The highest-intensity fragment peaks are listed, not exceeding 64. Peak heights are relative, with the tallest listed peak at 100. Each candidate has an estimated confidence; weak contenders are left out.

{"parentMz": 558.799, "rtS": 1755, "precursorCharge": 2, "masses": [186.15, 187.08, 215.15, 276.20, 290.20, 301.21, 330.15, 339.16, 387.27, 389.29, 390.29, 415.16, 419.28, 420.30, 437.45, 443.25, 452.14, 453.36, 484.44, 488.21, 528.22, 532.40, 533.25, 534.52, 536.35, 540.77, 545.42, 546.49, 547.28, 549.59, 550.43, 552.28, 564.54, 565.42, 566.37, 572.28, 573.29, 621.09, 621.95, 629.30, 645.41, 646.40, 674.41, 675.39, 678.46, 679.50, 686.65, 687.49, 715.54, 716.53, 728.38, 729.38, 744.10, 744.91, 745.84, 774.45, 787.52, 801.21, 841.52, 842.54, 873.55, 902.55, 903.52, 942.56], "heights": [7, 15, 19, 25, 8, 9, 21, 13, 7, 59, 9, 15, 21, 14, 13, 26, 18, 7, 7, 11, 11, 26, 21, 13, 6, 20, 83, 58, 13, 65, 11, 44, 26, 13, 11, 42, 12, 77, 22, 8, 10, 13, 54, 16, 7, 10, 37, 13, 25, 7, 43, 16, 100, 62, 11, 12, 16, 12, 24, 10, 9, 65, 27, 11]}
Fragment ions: 276.20 is y2 +TR, 389.29 is y3 +I, 488.21 is y4 +V, 545.42 is y5 +G, 674.41 is y6 +E, 787.52 is y7 +L, 902.55 is y8 +D, 215.15 is b2 +DV, 330.15 is b3 +D, 443.25 is b4 +L, 572.28 is b5 +E, 629.30 is b6 +G, 728.38 is b7 +V, 841.52 is b8 +I, 942.56 is b9 +T, 187.08 is a2, 415.16 is a4, 549.59 is parent-H2O^2, 390.29 is y3+i, 573.29 is b5+i, 675.39 is y6+i, 729.38 is b7+i, 842.54 is b8+i, 903.52 is y8+i
Best hit: DVDLEGVITR, probability 99%
Mods: none
Formula: C47H81N13O18
Share of listed intensity explained: 46%
Bond coverage: 8 of 9

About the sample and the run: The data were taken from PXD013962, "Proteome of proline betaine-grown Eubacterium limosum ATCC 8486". Sample: Eubacterium limosum. Sample conditions: strain: ATCC 8486; material: cells; medium: defined medium with 50 mM proline betaine; treatment: growth substrate proline betaine. The protein sample was treated with trypsin for digestion. Instrument of acquisition: Orbitrap Fusion. The fragment scans are low resolution (about ±0.5 m/z).